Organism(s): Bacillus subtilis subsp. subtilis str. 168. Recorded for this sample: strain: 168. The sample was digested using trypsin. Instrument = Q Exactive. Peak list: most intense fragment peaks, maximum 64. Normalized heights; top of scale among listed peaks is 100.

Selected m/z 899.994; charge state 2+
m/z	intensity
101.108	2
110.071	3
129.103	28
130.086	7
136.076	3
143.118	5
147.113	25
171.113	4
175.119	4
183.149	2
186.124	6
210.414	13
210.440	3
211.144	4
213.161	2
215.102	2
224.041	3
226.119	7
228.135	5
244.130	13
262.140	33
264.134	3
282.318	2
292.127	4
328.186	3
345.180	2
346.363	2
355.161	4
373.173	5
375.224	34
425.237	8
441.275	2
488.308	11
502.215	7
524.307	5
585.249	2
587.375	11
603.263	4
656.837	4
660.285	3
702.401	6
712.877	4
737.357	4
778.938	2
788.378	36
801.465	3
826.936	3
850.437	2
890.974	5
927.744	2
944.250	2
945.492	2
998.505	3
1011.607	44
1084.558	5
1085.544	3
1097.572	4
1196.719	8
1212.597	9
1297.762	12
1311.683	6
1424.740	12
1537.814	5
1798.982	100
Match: KDEETGKPLVDVILDK
Chance of being right: 0.99
Mods: none | Monoisotopic mass: 1797.9724 Da | Intensity explained: 85% | Bonds covered: 13 of 15 | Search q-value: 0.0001 | Order taken from the database: K1-D2, P8-L9
Fragment annotation:
1798.98 → precursor
1011.61 → y9
788.38 → b7
375.22 → y3
262.14 → y2
129.10 → y1-H2O
147.11 → y1
244.13 → b2
1297.76 → y12
1424.74 → b13
488.31 → y4
587.38 → y5
1212.60 → b11
1196.72 → y11
425.24 → internal PLVD
130.09 → y1-NH3
502.22 → b4
226.12 → b2-H2O
702.40 → y6
186.12 → internal GK
1311.68 → b12
524.31 → internal PLVDV
890.97 → precursor-H2O++
373.17 → b3
712.88 → b13++
211.14 → internal PL
355.16 → b3-H2O
1097.57 → b10
603.26 → b5
998.51 → b9
801.47 → y7
328.19 → internal LVD
826.94 → b15++
660.29 → b6
183.15 → internal PL-CO
585.25 → b5-H2O
213.16 → internal LV
215.10 → internal VD
101.11 → a1
345.18 → a3